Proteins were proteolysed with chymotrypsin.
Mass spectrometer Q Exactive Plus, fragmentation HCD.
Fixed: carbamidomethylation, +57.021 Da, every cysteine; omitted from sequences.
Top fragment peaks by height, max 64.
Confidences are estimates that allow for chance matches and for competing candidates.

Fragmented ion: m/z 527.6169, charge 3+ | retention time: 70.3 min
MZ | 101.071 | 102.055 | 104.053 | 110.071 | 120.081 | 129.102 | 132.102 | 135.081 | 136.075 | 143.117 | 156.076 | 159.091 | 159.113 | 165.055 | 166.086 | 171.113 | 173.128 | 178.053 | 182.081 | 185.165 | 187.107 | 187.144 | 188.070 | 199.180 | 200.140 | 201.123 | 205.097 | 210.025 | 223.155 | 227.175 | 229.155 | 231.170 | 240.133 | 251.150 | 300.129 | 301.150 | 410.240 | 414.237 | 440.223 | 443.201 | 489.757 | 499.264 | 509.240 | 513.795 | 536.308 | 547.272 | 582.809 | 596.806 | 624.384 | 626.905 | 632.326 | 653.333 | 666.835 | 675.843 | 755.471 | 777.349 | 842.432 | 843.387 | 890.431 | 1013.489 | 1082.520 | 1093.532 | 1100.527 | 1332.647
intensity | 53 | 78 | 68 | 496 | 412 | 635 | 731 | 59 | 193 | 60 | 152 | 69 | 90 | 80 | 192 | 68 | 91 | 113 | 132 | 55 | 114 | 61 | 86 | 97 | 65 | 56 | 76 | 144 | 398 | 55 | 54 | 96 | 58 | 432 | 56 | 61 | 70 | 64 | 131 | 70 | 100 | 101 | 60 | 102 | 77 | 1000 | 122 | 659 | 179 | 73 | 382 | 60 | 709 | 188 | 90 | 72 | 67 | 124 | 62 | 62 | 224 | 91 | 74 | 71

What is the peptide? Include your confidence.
{"HISAREGQVDVASVL": "99%"}

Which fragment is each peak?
[(101.071, "Q immonium"), (102.055, "E immonium"), (110.071, "H immonium"), (132.102, "y1"), (143.117, "VA-CO internal"), (159.113, "SV-CO internal"), (171.113, "VA internal"), (173.128, "IS-CO internal"), (187.107, "SV internal"), (201.123, "IS internal"), (223.155, "a2"), (231.170, "y2"), (251.150, "b2"), (440.223, "b8++"), (489.757, "b9++"), (547.272, "b10++"), (596.806, "b11++"), (632.326, "b12++"), (666.835, "b13-H2O++"), (675.843, "b13++"), (1093.532, "b10")]

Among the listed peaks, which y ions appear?
y1 and y2.

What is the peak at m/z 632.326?
m/z 632.326, ion b12++, the first 12 residues (HISAREGQVDVA), charge 2+.

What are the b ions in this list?
b2, b8, b9, b10, b11, b12 and b13.

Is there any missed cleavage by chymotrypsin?
Count: 0.